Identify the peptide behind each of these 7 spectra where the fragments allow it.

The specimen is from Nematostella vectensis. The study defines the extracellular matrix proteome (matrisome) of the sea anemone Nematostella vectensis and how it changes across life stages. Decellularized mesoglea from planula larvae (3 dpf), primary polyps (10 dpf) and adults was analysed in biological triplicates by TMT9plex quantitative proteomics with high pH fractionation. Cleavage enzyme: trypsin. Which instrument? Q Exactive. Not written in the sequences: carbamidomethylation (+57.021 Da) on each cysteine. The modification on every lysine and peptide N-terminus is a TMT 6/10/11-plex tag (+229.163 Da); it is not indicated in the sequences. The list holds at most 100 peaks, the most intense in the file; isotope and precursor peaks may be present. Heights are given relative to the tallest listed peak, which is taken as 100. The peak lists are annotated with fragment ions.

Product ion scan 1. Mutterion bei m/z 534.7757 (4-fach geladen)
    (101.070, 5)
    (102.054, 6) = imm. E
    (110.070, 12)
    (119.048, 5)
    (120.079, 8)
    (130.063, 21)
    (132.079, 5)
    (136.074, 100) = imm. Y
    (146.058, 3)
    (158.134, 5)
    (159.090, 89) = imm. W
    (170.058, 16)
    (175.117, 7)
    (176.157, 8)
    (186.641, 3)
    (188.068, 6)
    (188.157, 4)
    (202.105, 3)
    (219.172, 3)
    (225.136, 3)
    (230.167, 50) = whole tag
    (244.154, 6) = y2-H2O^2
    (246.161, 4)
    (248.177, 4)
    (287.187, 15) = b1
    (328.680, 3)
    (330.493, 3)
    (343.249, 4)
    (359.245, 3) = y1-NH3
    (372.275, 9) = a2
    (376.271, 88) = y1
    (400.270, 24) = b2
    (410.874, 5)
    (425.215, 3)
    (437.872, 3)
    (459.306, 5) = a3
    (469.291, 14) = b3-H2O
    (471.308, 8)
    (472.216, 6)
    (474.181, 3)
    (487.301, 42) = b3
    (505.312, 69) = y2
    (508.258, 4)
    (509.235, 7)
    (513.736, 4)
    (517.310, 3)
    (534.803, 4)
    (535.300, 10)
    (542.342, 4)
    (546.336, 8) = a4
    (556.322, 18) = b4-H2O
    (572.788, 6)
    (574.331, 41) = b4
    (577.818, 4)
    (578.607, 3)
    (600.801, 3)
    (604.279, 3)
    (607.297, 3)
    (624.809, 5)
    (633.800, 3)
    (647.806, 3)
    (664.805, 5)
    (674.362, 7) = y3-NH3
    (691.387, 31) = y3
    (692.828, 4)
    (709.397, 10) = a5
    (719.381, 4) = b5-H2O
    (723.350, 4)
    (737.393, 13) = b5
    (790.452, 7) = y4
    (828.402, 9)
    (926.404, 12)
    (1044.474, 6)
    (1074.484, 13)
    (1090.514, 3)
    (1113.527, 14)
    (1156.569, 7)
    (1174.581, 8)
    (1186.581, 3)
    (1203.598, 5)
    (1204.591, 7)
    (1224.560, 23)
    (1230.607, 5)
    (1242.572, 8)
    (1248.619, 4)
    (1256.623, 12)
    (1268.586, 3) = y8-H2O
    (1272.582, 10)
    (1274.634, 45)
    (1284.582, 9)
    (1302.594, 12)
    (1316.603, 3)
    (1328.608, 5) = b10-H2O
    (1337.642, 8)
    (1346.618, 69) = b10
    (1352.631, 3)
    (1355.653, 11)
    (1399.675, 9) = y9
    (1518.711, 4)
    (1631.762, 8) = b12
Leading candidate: GLSSYIETLDVWEK with a calcium ion in place of two protons (+37.947 Da); the site is not settled, 90%

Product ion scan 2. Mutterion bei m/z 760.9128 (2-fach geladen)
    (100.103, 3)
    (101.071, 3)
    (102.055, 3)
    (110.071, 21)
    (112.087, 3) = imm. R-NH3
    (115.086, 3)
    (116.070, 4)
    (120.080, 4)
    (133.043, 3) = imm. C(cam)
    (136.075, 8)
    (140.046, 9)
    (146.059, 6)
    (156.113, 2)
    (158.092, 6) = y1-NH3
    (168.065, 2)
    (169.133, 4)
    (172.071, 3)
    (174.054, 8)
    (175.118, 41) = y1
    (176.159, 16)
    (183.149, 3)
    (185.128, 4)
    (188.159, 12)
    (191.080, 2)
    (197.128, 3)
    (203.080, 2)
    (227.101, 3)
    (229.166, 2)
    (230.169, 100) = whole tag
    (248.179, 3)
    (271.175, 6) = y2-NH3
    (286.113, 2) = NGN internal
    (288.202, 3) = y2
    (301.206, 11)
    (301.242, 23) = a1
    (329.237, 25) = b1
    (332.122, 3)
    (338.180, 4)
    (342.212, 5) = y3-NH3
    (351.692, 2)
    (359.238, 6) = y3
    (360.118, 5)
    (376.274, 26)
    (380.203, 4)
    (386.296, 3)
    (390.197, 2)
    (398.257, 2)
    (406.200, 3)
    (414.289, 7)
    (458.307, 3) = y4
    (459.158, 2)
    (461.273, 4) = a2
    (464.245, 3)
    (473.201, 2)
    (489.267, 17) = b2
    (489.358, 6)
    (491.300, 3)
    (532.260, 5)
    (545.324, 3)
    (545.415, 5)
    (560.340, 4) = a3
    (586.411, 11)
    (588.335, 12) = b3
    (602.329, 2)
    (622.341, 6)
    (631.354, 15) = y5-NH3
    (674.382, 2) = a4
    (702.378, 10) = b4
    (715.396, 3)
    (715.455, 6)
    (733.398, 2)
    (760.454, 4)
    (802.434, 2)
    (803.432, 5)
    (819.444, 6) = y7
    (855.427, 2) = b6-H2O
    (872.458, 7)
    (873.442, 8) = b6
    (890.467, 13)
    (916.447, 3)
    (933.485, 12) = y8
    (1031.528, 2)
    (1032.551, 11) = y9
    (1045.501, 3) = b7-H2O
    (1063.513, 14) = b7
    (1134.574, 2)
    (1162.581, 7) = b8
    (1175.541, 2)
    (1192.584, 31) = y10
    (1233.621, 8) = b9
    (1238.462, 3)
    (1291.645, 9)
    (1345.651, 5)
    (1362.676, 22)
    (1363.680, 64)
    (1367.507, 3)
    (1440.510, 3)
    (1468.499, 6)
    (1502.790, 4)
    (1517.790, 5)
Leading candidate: VCVNGNW(kyn)VAIR, 90%
Modifications: oxidation to kynurenine on W7
Matched intensity: 48%
Backbone bonds with an ion: 9 of 10
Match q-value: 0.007
Order taken from the database: G5-N6

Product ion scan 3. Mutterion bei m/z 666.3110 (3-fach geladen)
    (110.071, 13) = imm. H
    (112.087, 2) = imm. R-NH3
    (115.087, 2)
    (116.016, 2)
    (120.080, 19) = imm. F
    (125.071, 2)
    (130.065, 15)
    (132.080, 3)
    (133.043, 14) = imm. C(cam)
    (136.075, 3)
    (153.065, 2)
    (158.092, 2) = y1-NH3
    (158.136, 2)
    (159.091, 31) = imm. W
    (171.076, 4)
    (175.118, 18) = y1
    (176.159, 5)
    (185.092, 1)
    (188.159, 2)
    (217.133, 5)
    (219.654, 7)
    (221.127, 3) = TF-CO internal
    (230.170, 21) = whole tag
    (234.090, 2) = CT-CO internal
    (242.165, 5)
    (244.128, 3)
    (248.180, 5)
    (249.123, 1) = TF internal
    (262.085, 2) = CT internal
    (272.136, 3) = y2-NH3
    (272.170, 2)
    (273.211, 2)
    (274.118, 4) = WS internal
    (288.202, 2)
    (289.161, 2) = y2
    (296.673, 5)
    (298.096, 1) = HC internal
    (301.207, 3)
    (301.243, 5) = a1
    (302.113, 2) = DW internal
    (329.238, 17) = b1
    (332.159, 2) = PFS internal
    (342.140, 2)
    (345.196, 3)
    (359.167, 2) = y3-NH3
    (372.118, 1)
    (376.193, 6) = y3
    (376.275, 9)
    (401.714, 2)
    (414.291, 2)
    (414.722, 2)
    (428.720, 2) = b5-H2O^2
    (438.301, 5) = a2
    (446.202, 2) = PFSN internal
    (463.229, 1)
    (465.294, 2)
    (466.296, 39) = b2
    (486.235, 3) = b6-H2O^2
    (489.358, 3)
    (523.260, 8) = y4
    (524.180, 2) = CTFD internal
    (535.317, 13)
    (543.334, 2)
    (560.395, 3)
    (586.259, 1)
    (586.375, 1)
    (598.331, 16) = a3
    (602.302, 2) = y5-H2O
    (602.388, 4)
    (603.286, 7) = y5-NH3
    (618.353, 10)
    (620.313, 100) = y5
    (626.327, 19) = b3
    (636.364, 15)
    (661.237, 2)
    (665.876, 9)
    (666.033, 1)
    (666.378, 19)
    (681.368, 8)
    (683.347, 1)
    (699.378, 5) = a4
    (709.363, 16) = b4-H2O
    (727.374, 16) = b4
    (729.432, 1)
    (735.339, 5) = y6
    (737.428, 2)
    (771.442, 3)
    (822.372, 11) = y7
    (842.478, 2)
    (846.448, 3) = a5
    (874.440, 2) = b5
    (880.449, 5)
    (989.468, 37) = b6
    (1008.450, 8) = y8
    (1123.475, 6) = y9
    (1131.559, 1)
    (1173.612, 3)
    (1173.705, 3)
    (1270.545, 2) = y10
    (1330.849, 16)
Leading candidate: VHCTFDWSDPFSNR, 99%
Modifications: only the fixed ones
Matched intensity: 68%
Backbone bonds with an ion: 13 of 13
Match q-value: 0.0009
Order taken from the database: none

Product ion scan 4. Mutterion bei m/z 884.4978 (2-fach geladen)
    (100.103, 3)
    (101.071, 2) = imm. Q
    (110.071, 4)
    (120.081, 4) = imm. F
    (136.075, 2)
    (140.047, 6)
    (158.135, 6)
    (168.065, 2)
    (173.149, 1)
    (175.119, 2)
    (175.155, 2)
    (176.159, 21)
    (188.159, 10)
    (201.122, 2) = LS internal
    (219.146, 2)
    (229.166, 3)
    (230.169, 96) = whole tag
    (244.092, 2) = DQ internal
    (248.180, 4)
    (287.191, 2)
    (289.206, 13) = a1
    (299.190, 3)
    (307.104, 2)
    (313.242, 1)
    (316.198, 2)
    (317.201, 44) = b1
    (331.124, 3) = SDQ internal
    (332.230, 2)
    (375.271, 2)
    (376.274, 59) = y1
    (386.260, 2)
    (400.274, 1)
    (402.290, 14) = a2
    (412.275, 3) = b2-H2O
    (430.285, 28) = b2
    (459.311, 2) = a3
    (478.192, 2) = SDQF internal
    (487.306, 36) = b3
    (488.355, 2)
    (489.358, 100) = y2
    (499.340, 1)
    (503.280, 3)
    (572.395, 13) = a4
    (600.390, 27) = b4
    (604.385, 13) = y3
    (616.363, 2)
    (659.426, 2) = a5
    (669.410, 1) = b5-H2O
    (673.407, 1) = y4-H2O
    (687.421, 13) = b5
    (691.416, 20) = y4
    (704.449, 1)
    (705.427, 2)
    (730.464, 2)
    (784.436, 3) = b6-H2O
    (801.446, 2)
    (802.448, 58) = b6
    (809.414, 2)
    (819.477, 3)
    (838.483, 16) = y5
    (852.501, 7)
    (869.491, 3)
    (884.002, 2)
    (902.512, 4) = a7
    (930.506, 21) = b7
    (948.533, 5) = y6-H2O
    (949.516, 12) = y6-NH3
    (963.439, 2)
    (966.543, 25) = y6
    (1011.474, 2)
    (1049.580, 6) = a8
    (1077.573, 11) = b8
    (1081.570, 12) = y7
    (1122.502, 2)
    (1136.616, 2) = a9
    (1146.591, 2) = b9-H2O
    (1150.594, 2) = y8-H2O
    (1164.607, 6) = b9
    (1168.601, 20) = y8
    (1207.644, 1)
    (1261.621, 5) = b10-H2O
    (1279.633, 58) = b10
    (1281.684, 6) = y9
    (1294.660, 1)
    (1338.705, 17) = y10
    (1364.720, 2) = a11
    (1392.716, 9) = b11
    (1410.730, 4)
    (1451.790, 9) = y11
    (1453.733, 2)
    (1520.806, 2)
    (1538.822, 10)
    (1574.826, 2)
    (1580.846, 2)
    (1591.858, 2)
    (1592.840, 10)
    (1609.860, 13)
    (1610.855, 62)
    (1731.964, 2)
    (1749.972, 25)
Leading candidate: SLGLSDQFSDIK, 99%
Modifications: only the fixed ones
Matched intensity: 76%
Backbone bonds with an ion: 11 of 11
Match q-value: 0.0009
Order taken from the database: none

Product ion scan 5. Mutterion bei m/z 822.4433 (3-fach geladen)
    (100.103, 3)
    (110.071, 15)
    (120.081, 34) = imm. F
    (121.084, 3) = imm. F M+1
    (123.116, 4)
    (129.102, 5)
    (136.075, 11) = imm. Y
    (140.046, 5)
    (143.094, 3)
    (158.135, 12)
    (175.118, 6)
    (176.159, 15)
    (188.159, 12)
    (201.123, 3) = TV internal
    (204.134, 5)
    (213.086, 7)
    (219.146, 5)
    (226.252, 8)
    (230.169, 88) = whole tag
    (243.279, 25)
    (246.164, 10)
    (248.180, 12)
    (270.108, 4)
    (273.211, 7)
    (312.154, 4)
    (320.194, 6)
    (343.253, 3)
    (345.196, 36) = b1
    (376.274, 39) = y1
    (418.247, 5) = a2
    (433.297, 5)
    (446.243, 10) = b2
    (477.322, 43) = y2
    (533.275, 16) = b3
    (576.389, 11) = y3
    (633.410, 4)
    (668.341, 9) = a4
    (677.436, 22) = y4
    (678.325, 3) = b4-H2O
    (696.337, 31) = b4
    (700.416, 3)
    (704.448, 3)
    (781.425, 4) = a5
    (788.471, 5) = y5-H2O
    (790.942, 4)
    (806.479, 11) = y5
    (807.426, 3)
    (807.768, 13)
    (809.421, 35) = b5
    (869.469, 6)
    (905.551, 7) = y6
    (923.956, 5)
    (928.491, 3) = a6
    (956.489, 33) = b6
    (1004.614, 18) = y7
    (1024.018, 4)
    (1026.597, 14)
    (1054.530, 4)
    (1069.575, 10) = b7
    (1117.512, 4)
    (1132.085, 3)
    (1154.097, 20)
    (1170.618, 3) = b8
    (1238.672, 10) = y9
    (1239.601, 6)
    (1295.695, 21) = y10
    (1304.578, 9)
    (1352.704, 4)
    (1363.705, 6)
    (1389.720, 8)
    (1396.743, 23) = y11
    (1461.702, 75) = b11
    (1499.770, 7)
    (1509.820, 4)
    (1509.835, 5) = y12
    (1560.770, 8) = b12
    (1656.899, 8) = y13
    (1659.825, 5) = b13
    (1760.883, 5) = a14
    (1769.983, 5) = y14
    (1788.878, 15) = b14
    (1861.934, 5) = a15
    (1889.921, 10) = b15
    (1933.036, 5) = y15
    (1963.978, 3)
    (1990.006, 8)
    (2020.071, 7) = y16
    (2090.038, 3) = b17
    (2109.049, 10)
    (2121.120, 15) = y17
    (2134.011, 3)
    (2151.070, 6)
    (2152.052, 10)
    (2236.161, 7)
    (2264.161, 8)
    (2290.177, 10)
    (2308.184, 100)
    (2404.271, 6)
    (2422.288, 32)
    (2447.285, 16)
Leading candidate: DTSYLFITGPDVVETVTK with a sodium ion in place of a proton (+21.982 Da) (unlocalised), 90%

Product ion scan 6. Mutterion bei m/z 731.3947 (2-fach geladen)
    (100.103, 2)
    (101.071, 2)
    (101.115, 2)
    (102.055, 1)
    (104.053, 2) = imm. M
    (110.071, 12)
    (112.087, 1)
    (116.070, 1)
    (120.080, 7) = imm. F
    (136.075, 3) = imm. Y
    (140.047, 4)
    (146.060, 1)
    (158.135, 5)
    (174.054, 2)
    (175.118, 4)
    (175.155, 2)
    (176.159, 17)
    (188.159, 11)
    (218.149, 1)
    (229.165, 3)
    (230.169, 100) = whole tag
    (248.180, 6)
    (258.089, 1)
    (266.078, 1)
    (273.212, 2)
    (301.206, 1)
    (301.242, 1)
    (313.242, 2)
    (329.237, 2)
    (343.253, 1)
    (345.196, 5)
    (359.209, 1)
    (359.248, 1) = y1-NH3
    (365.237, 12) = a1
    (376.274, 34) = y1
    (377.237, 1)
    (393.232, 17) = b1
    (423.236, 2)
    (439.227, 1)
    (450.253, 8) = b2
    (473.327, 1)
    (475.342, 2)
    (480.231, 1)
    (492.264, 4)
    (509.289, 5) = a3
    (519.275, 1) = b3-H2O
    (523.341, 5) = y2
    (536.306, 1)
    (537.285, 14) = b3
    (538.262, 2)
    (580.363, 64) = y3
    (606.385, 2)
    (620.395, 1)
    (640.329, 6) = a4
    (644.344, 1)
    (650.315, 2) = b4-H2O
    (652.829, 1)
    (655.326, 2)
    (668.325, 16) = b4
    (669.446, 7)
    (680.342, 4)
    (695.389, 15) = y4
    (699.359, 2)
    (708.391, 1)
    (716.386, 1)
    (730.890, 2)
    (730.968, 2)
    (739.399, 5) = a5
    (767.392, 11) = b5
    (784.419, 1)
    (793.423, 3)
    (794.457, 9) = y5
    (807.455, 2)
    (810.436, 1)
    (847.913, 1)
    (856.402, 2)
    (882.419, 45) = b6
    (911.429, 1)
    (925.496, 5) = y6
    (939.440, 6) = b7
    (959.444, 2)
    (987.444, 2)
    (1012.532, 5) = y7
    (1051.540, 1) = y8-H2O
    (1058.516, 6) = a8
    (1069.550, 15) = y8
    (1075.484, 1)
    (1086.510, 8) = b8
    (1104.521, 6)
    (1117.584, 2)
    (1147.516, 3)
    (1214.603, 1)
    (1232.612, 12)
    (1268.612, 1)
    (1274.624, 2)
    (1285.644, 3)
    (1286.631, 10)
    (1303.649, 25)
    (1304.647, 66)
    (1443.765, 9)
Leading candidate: YGSMVN(deam)GFK, 99%
Modifications: deamidation on N6
Matched intensity: 60%
Backbone bonds with an ion: 8 of 8
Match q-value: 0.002
Order taken from the database: none

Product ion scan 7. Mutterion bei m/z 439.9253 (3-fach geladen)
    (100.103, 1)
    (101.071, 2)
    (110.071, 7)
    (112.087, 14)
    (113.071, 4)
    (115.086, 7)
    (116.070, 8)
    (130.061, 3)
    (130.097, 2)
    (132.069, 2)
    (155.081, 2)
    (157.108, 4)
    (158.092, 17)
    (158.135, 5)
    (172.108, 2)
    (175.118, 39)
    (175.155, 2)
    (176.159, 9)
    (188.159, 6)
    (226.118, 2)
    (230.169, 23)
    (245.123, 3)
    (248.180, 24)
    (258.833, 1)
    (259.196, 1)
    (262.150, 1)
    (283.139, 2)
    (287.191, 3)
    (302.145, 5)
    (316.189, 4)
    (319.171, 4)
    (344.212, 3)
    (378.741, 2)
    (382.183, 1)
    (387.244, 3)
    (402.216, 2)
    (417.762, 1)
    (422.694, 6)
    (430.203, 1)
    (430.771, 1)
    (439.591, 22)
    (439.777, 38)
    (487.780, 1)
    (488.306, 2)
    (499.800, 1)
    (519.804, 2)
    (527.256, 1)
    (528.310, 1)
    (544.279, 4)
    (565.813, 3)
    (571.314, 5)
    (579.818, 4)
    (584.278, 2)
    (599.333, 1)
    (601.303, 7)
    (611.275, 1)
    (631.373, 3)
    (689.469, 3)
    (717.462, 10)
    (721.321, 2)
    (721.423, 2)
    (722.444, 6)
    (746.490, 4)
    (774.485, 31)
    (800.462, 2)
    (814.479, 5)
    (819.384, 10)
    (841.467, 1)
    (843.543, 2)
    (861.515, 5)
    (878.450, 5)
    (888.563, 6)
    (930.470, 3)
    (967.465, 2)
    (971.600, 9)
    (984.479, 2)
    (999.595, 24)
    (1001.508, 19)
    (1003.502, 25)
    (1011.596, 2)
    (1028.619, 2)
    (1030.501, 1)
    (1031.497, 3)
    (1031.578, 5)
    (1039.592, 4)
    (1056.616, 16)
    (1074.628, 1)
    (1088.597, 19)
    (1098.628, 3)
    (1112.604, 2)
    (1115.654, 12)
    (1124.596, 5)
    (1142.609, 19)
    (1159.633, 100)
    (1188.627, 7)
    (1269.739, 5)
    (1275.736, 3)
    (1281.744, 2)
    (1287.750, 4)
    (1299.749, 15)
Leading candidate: no reliable match